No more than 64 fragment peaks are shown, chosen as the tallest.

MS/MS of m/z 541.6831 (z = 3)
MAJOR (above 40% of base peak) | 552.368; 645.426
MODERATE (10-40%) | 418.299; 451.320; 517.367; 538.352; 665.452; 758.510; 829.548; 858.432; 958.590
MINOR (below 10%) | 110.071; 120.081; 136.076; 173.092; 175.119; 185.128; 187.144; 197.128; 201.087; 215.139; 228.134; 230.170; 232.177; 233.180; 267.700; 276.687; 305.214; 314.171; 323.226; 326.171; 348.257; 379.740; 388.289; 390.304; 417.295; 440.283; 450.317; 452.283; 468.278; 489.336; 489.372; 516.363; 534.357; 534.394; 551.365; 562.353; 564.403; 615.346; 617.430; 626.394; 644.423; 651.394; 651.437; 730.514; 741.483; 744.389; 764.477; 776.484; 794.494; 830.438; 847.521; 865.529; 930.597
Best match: (tmtpro)-LVQIAELTK(tmtpro) [0.99]
Modified residues: a TMTpro tag on the N-terminus and a TMTpro tag on K9
Molecular formula: C62[13C]14H133N13[15N]4O20
Calculated monoisotopic mass: 1622.0264 Da
Precursor mass error: +0.7 ppm
Matched intensity: 76%
Backbone bonds with an ion: 8 of 8
Source protein: Glia maturation factor gamma (Gmfg, Q80T18)
Location: 111-119
Precursor neutral mass: 1622.027 Da
Stretches of unproven order: none
Fragment annotation: 451.32: y1 | 552.37: y2 | 276.69: y2++ | 665.45: y3 | 794.49: y4 | 865.53: y5 | 418.30: b1 | 517.37: b2 | 645.43: b3 | 758.51: b4 | 829.55: b5 | 958.59: b6 | 534.36: y2-H2O | 776.48: y4-H2O | 847.52: y5-H2O | 741.48: b4-NH3 | 390.30: a1 | 489.37: a2 | 617.43: a3 | 730.51: a4 | 930.60: a6 | 173.09: internal AE-CO | 185.13: internal IA | 187.14: internal LT-CO | 197.13: internal LT-H2O | 201.09: internal AE | 215.14: internal LT | 228.13: internal VQ | 314.17: internal IAE | 305.21: whole tag

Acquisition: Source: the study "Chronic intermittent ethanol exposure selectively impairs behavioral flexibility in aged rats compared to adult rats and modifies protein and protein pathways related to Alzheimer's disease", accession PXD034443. Organism(s): Rattus norvegicus. Sample details: material: hippocampus; time: aged (70 weeks old at start); tmt mix: ethanol gavage and water gavage rats; fraction: 15. For digestion, trypsin was used. Data acquired on Q Exactive HF.